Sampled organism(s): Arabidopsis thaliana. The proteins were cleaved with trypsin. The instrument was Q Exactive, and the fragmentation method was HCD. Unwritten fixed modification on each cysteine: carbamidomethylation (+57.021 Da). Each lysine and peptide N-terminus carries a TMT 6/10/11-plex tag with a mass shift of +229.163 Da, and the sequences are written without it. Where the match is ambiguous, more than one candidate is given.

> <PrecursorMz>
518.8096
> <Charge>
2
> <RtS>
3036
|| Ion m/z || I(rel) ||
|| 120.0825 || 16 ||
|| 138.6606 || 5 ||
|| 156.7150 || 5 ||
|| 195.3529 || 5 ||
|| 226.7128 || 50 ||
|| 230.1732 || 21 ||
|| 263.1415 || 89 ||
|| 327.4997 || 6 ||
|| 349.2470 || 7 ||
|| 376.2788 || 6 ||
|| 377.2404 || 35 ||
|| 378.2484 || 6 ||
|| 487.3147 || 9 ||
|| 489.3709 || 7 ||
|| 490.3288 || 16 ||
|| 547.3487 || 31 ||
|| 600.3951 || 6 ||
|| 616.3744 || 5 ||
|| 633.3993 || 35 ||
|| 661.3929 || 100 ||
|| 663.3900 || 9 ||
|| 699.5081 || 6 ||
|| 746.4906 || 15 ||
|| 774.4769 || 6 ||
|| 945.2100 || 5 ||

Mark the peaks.
263.1415 (y2); 377.2404 (b1); 490.3288 (b2); 547.3487 (b3); 661.3929 (b4); 774.4769 (b5); 349.2470 (a1); 633.3993 (a4); 746.4906 (a5); 120.0825 (immonium F); 230.1732 (intact tag); 378.2484 (b1 isotope)

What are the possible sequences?
FIGNIPF
Confidence: secure